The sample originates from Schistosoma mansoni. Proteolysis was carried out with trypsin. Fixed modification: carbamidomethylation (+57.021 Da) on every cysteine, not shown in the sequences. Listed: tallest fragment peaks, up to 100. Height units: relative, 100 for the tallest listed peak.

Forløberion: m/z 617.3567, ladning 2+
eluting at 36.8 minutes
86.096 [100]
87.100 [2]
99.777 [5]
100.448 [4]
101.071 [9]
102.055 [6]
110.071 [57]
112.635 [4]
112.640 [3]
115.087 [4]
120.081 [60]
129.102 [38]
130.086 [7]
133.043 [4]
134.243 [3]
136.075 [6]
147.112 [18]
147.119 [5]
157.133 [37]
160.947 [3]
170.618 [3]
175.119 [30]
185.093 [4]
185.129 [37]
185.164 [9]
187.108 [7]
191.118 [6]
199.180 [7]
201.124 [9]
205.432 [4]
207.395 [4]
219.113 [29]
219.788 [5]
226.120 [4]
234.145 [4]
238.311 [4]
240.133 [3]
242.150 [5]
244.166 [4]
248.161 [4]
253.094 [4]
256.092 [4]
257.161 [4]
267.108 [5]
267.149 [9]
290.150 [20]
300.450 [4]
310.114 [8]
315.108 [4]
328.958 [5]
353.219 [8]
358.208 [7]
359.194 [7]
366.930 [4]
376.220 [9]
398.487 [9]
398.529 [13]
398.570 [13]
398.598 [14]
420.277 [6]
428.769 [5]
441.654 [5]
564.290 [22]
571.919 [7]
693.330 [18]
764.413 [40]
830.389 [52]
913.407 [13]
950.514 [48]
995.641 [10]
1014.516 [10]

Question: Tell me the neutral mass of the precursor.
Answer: Computed: 1232.699 Da. Method: (m/z − 1.00728) × 2.

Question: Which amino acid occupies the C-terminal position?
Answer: Lysine (K)

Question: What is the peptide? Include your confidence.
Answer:
* ALVSVTSTVQTK: confident

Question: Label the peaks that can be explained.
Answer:
* 147.11 = y1
* 248.16 = y2
* 376.22 = y3
* 764.41 = y7
* 950.51 = y9
* 185.13 = b2
* 129.10 = y1-H2O
* 130.09 = y1-NH3
* 358.21 = y3-H2O
* 359.19 = y3-NH3
* 353.22 = b4-H2O
* 157.13 = a2
* 86.10 = immonium L/I
* 101.07 = immonium Q
* 87.10 = immonium L/I isotope

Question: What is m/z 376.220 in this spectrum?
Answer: The peak at m/z 376.220 belongs to y3, i.e. the last 3 residues (QTK), charge 1+.

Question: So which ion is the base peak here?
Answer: m/z 86.096 is immonium L/I: the immonium ion of leucine or isoleucine.